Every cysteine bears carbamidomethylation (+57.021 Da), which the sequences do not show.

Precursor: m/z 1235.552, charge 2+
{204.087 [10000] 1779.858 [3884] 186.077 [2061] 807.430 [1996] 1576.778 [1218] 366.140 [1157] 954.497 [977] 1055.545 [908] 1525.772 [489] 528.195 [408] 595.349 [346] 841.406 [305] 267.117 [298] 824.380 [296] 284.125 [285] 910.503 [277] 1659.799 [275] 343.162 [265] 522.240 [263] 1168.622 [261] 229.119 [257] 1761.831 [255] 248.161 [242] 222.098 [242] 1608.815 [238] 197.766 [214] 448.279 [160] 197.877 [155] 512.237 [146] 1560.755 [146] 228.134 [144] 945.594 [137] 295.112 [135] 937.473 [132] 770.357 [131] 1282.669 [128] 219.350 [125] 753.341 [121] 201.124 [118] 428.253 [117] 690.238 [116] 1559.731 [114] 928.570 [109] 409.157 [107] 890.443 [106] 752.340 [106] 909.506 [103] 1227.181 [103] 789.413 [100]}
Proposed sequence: YMN(+892.32)LTFPDFTVTK with an M+1 precursor - fairly high
Modified residues: an N-glycan of composition HexNAc2Hex3 on N3
Formula: C108H165N17O46S
Matched intensity: 84%
Bonds covered: 8 of 12
Protein match: Beta-hexosaminidase (NEMVEDRAFT_v1g237718, A7RET7)
Location: 90-102
Measured neutral mass: 2469.089 Da (M+1 peak)
Explained peaks: oxonium HexNAc 204.087, Y1+ 1779.858, oxonium HexNAc-H2O 186.077, y7+ 807.430, Y0+ 1576.778, oxonium HexHexNAc 366.140, y8+ 954.497, y9+ 1055.545, oxonium Hex2HexNAc 528.195, y5+ 595.349, a2+ 267.117, b4+ 522.240, y10+ 1168.622, y2+ 248.161, y4+ 448.279, internal NL 228.134, b2+ 295.112, y8-NH3+ 937.473, b6+ 770.357, y11+ 1282.669, b6-H2O+ isotope 753.341, internal TV 201.124, b3+ 409.157, Y1++ 890.443, b6-H2O+ 752.340, y7-H2O+ 789.413

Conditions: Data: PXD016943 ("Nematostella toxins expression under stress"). The specimen is from Nematostella vectensis. The sample: material: whole polyps (3 females pooled); strain: North Carolina population; treatment: control (20 °C, normal conditions). enzyme=trypsin. The instrument was Q Exactive, and the fragmentation method was HCD.